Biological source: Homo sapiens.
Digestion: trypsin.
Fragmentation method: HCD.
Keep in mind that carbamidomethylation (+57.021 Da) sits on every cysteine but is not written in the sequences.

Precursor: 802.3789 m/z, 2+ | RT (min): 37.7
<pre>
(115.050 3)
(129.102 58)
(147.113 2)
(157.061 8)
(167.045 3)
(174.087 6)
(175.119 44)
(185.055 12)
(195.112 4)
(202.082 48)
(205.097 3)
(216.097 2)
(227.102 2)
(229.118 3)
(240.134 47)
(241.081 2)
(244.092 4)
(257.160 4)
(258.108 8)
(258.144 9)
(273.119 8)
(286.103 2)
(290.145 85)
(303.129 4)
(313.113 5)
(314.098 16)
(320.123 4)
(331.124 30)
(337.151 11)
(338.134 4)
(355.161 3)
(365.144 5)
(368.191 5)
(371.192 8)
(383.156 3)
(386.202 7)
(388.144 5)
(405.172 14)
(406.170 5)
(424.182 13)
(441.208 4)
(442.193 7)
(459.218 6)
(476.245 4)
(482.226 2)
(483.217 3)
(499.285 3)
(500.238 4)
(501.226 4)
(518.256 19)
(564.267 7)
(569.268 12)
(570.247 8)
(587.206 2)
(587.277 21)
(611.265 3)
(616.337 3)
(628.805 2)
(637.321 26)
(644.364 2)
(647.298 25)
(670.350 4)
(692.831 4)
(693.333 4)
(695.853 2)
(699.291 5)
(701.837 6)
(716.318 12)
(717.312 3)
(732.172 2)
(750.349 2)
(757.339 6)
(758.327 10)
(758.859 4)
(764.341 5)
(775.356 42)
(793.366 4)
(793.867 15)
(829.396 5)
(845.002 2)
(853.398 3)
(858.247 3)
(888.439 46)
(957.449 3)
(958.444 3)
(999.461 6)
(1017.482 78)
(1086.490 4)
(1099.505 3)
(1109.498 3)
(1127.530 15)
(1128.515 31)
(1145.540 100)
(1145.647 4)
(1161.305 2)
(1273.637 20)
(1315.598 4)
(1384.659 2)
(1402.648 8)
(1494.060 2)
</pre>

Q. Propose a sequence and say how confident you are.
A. SNEKQELQELN(+0.98)DR (high)

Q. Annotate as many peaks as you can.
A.
174.087 a2
175.119 y1
185.055 b2-NH3
202.082 b2
216.097 internal NE-CO
229.118 internal LN(+0.98)
240.134 internal EK-H2O
244.092 internal NE
257.160 internal KQ
258.108 internal QE
258.144 internal EK
273.119 y2-NH3
290.145 y2
303.129 a3
313.113 b3-H2O
314.098 b3-NH3
331.124 b3
368.191 internal EKQ-H2O
371.192 internal QEL
386.202 internal EKQ
388.144 y3-NH3
405.172 y3
441.208 b4-H2O
442.193 b4-NH3
459.218 b4
499.285 internal KQEL
500.238 internal ELQE
501.226 y4-NH3
518.256 y4
564.267 y9-H2O++
569.268 b5-H2O
570.247 b5-NH3
587.277 b5
628.805 y10-NH3++
637.321 y10++
647.298 y5
692.831 y11-H2O++
693.333 y11-NH3++
699.291 b6-NH3
701.837 y11++
716.318 b6
750.349 y12-NH3++
757.339 y6-H2O
758.327 y6-NH3
758.859 y12++
775.356 y6
793.867 parent-NH3++
829.396 b7
888.439 y7
1017.482 y8
1127.530 y9-H2O
1128.515 y9-NH3
1145.540 y9
1273.637 y10
1384.659 y11-H2O

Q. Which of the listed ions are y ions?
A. y1, y2, y3, y4, y5, y6, y7, y8, y9, y10, y11 and y12.

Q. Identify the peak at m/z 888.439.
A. The identity of the m/z 888.439 peak is y7: the last 7 residues (LQELNDR), charge 1+.